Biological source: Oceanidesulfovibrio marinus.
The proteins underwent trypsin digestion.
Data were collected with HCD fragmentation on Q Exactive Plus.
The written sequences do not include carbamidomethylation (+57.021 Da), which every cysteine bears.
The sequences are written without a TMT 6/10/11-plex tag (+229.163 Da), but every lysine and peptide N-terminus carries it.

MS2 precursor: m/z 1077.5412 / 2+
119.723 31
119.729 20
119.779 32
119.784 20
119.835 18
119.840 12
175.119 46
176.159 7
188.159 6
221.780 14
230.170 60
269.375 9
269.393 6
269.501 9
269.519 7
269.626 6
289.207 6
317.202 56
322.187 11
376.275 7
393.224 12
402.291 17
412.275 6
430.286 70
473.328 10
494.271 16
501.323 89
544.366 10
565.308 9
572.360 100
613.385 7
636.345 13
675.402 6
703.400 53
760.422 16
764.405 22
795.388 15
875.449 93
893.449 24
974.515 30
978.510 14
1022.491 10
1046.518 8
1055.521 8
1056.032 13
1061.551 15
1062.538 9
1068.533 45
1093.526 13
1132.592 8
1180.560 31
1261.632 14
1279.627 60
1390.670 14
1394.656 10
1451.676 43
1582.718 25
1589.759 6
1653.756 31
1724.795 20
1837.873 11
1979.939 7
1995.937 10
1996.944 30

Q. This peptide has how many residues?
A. 19 residues.

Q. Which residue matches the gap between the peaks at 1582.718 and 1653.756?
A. Taking the difference yields 71.038, in agreement with alanine (A), residue mass 71.037.

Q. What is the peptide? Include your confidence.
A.
1. SLAAMGDVSAEEQAATAFR: 0.99

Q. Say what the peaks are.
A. {"y1": 175.119, "intact tag": 230.170, "a1": 289.207, "b1": 317.202, "y2": 322.187, "y3": 393.224, "a2": 402.291, "b2-H2O": 412.275, "b2": 430.286, "a3": 473.328, "y4": 494.271, "b3": 501.323, "a4": 544.366, "y5": 565.308, "b4": 572.360, "y6": 636.345, "a5": 675.402, "b5": 703.400, "b6": 760.422, "y7": 764.405, "b7": 875.449, "y8": 893.449, "b8": 974.515, "y9": 1022.491, "b9": 1061.551, "prec-H2O²⁺": 1068.533, "y10": 1093.526, "b10": 1132.592, "y11": 1180.560, "b11": 1261.632, "y12": 1279.627, "b12": 1390.670, "y13": 1394.656, "y14": 1451.676, "y15": 1582.718, "b14": 1589.759, "y16": 1653.756, "y17": 1724.795, "y18": 1837.873}

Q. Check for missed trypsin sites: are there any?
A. It has none.

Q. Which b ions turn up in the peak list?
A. b1, b2, b3, b4, b5, b6, b7, b8, b9, b10, b11, b12 and b14.

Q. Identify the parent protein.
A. ATP synthase subunit b (atpF, A0ABX6NM59), residues 136 to 154.